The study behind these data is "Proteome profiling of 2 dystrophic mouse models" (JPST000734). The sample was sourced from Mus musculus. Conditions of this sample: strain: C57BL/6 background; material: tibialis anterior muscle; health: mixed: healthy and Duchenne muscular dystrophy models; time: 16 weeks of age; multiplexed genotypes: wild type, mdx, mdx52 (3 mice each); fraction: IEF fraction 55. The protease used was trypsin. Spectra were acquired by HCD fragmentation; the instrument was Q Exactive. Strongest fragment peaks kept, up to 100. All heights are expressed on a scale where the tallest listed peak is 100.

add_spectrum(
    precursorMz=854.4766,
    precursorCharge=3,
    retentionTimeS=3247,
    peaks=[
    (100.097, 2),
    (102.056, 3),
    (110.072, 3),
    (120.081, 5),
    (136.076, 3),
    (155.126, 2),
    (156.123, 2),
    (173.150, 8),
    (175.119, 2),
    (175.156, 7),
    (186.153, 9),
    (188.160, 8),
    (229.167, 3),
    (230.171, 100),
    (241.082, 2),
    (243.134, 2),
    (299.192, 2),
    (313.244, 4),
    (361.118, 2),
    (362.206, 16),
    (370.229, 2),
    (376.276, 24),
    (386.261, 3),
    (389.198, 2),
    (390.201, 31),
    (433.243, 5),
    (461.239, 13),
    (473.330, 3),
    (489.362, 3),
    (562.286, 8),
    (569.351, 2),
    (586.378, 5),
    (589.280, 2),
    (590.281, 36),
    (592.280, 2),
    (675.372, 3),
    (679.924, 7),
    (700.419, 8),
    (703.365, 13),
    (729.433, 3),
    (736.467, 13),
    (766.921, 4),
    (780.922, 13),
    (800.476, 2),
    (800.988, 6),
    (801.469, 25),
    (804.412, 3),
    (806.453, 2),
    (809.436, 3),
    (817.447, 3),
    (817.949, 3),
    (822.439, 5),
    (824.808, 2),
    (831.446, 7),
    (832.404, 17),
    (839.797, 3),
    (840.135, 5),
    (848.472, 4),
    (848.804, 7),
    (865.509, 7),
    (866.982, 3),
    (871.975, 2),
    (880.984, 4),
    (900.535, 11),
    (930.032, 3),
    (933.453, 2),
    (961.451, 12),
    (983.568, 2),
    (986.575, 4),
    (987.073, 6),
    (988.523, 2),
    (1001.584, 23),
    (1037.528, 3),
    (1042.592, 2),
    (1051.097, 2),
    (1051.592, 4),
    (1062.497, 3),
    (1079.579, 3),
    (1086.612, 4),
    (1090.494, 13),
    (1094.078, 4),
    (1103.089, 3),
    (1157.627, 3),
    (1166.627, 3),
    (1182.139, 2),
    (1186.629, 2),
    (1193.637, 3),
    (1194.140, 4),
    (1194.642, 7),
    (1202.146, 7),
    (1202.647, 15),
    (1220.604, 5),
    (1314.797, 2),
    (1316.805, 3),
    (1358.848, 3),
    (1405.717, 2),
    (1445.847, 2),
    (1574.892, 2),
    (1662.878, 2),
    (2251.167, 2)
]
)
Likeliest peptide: [+229.1629]-C[+57.0215]AELEEELK[+229.1629]TVTNN[-17.0265]LK[+229.1629]
Reliability: 90%
Close rivals: none found
Modified residues: a TMT 6/10/11-plex tag on the N-terminus, carbamidomethylation on C1, a TMT 6/10/11-plex tag on K9, ammonia loss on N14 and a TMT 6/10/11-plex tag on K16; Formula: C103[13C]12H192N23[15N]3O36S; Monoisotopic mass: 2560.4027 Da; Species: Mus musculus; Neutral mass: 2560.408 Da
Peaks accounted for:
102.056 imm E
230.171 tag ion
243.134 EL internal
362.206 a1
376.276 y1
390.201 b1
433.243 a2
461.239 b2
489.362 y2
562.286 a3
569.351 y3-NH3
586.378 y3
590.281 b3
675.372 a4
679.924 y8^2
700.419 y4
703.365 b4
729.433 EELK[+229.1629] internal
736.467 y9^2
780.922 b9^2
800.988 y10^2
801.469 y5
804.412 a5
822.439 b10-H2O^2
831.446 b10^2
832.404 b5
848.472 p-H2O^3
848.804 p-NH3^3
865.509 y11^2
871.975 b11-H2O^2
880.984 b11^2
900.535 y6
930.032 y12^2
933.453 a6
961.451 b6
983.568 y7-H2O
986.575 y13^2
987.073 y13^2 M+1
988.523 b13^2
1001.584 y7
1051.097 y14^2
1051.592 y14^2 M+1
1062.497 a7
1086.612 y15^2
1090.494 b7
1358.848 y8